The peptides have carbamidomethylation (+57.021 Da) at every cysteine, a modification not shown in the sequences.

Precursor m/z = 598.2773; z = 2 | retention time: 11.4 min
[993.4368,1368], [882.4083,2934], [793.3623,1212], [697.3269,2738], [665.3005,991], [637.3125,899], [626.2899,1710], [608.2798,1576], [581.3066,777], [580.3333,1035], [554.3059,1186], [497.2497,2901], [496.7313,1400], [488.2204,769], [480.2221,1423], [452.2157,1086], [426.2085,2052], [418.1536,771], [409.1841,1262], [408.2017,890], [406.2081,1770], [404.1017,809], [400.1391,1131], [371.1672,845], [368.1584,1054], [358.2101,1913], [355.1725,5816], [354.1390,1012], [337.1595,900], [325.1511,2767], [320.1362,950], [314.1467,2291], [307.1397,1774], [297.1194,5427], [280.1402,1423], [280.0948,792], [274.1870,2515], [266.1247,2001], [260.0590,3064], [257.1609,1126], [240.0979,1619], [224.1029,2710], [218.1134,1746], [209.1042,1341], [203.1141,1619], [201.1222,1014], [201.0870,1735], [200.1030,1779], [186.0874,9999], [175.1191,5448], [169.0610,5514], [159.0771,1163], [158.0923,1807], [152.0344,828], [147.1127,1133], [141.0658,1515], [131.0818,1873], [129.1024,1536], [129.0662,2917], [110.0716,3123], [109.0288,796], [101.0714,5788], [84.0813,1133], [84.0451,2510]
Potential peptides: {"GQQGQAEAAHQA": 0.99}
PTMs: none; Molecular formula: C47H74N18O19; Monoisotopic mass: 1194.5378 Da; Intensity explained: 58%; Backbone bonds with an ion: 9 of 11; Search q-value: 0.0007; Observed mass: 1194.540 Da; Specificity: one end was not made by the enzyme; Residues whose order the peaks leave open: G1-Q2, Q11-A12
Assigned peaks:
[993.4368,1368] [y10-NH3+], [882.4083,2934] [y9+], [793.3623,1212] [?], [697.3269,2738] [y7+], [665.3005,991] [?], [637.3125,899] [?], [626.2899,1710] [y6+], [608.2798,1576] [y6-H2O+], [581.3066,777] [?], [580.3333,1035] [?], [554.3059,1186] [?], [497.2497,2901] [y5+], [496.7313,1400] [y10-H2O++], [488.2204,769] [?], [480.2221,1423] [y5-NH3+], [452.2157,1086] [?], [426.2085,2052] [y4+], [418.1536,771] [?], [409.1841,1262] [y4-NH3+], [408.2017,890] [y4-H2O+], [406.2081,1770] [?], [404.1017,809] [?], [400.1391,1131] [?], [371.1672,845] [b4+], [368.1584,1054] [?], [358.2101,1913] [?], [355.1725,5816] [y3+], [354.1390,1012] [b4-NH3+], [337.1595,900] [y3-H2O+], [325.1511,2767] [?], [320.1362,950] [?], [314.1467,2291] [b3+], [307.1397,1774] [?], [297.1194,5427] [b3-NH3+], [280.1402,1423] [internal AAH], [280.0948,792] [?], [274.1870,2515] [?], [266.1247,2001] [internal HQ], [260.0590,3064] [?], [257.1609,1126] [?], [240.0979,1619] [?], [224.1029,2710] [?], [218.1134,1746] [y2+], [209.1042,1341] [internal AH], [203.1141,1619] [?], [201.1222,1014] [?], [201.0870,1735] [y2-NH3+], [200.1030,1779] [y2-H2O+], [186.0874,9999] [b2+], [175.1191,5448] [?], [169.0610,5514] [b2-NH3+], [159.0771,1163] [?], [158.0923,1807] [a2+], [152.0344,828] [?], [147.1127,1133] [?], [141.0658,1515] [?], [131.0818,1873] [?], [129.1024,1536] [?], [129.0662,2917] [?], [110.0716,3123] [immonium H], [109.0288,796] [?], [101.0714,5788] [immonium Q], [84.0813,1133] [?], [84.0451,2510] [immonium E-H2O]

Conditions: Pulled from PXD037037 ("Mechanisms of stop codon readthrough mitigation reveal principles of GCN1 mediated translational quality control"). The study covers Caenorhabditis elegans and Homo sapiens. The proteins underwent trypsin digestion. The instrument in this experiment was Q Exactive HF; ions were fragmented by HCD.